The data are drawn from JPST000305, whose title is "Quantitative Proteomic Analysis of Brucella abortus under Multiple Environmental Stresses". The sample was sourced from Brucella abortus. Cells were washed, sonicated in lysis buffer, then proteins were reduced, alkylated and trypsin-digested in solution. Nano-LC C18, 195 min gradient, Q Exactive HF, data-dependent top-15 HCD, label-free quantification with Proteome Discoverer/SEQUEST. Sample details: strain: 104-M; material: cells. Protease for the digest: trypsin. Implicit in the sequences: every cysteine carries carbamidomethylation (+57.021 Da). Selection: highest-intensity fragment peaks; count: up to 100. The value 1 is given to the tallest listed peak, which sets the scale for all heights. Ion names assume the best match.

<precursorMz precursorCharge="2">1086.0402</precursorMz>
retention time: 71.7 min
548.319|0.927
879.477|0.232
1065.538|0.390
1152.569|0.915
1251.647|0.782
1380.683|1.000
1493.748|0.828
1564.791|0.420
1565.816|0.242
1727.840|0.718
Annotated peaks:
ion	m/z
y4	548.319
y7	879.477
y9	1065.538
y10	1152.569
y11	1251.647
y12	1380.683
y13	1493.748
y14	1564.791
y15	1727.840
Ranking:
#1 TGEGVYALEVSGESMLPLYR | good
Mods: none; Explained intensity: 96%; Bond coverage: 9 of 19; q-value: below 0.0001; Protein: Peptidase, S24 family (BruAb2_0440, Q578S0); Position in protein: 128-147; Order not shown by the fragments: T1-V5, G12-E13, S14-L16, P17-R20